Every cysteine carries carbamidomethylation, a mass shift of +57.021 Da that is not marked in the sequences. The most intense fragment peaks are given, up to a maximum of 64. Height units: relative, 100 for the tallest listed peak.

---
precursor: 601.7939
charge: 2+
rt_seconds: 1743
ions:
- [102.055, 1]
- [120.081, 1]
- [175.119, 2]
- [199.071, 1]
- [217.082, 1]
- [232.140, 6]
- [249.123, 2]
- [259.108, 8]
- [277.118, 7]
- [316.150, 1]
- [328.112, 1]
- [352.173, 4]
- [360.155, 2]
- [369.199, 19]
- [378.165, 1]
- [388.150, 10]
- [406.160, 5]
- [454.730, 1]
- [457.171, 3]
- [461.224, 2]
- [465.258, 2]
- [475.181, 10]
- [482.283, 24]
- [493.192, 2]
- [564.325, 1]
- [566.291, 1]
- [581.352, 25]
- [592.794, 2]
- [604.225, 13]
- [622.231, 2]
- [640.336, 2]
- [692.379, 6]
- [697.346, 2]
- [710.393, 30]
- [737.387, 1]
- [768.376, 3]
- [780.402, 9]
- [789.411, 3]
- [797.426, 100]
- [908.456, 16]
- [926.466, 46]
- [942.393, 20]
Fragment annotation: y1 +R 175.12 | y2 +G 232.14 | y3 +H 369.20 | y4 +I 482.28 | y5 +V 581.35 | y6 +E 710.39 | y7 +S 797.43 | y8 +E 926.47 | b2 +(+27.99)-FT 277.12 | b3 +E 406.16 | b4 +S 493.19 | b5 +E 622.23 | y3-NH3 352.17 | y4-NH3 465.26 | y5-NH3 564.33 | y6-H2O 692.38 | y7-NH3 780.40 | y8-H2O 908.46 | y8-H2O++ 454.73 | b2-H2O 259.11 | b3-H2O 388.15 | b4-H2O 475.18 | b5-H2O 604.23 | a2 249.12 | a3 378.17 | int(ES-H2O) 199.07 | int(ES) 217.08 | int(SEV) 316.15 | imm. E 102.06 | imm. F 120.08
Putative peptide: (+27.99)-FTESEVIHGR [0.90]
Modified residues: formylation on the N-terminus
Intensity explained: 89%
Observed mass: 1201.573 Da
Stretches of unproven order: F1-T2

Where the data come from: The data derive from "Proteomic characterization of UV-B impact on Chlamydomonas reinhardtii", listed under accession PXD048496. Sample: Chlamydomonas reinhardtii. Recorded for this sample: material: cells, membrane-enriched pellet; treatment: control (UV-B blocked); time: 16 h; medium: High Salt Medium. Proteins were subjected to digestion with trypsin. Analysis was carried out on Q Exactive HF.